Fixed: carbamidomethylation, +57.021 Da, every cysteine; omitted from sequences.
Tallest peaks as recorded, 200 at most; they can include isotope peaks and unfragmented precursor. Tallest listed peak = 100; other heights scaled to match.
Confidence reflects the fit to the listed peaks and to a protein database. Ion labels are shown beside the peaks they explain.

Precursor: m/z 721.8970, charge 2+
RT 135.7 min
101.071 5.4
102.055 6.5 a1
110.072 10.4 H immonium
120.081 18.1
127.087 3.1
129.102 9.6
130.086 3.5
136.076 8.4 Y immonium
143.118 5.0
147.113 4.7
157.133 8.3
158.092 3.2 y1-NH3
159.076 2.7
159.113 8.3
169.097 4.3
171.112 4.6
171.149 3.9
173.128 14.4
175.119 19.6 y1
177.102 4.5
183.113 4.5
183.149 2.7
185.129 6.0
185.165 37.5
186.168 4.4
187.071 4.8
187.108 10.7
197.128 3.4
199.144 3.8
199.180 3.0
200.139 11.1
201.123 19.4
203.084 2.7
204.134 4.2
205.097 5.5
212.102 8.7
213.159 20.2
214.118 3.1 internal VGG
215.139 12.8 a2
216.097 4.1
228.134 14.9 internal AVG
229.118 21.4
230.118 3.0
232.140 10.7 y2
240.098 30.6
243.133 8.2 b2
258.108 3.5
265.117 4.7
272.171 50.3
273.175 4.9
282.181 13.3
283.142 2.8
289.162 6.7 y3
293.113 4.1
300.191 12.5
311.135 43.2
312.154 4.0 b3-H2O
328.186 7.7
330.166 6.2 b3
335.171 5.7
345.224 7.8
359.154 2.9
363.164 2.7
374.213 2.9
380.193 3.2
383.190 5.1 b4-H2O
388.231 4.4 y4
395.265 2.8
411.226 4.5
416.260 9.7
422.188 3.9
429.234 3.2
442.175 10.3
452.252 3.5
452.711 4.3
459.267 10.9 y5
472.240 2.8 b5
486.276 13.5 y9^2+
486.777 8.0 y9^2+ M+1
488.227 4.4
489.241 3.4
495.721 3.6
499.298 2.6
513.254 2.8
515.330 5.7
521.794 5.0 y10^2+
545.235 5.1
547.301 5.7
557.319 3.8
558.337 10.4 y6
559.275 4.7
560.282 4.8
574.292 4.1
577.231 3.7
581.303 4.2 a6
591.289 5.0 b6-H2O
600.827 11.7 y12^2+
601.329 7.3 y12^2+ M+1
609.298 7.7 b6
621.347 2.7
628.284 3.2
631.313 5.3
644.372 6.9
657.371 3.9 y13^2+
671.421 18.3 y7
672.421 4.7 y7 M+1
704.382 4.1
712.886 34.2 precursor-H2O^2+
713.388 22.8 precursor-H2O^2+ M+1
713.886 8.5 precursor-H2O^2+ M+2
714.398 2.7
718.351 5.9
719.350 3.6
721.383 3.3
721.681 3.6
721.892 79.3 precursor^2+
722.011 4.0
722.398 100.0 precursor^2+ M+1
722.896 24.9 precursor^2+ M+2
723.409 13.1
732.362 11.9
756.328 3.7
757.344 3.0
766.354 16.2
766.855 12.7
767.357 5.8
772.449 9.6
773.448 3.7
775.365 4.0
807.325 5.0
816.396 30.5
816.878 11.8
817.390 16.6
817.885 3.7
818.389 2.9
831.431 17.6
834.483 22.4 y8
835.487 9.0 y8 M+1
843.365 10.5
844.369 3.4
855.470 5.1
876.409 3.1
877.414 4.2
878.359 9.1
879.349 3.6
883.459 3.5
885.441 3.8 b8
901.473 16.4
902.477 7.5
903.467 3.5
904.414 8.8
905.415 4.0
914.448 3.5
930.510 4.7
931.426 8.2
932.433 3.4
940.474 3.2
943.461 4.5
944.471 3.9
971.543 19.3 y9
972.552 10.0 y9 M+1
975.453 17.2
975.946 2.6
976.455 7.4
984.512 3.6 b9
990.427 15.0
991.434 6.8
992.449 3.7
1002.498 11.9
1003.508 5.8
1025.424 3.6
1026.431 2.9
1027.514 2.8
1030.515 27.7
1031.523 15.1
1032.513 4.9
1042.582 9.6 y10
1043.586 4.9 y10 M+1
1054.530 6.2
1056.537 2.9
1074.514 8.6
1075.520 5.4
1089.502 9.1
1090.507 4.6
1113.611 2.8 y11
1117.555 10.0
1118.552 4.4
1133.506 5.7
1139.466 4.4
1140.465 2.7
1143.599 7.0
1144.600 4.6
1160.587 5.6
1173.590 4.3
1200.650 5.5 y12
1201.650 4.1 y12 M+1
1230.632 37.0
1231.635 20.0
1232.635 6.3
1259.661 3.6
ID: ELSAAHYLVAVGGR (prob. 90%)
PTMs: none | Elemental formula: C64H103N19O19 | Precursor error: +8.1 ppm | Intensity explained: 34% | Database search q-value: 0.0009

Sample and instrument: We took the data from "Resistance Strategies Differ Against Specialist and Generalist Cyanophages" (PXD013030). Digestion protease: trypsin. Fragmentation: HCD; instrument: Q Exactive.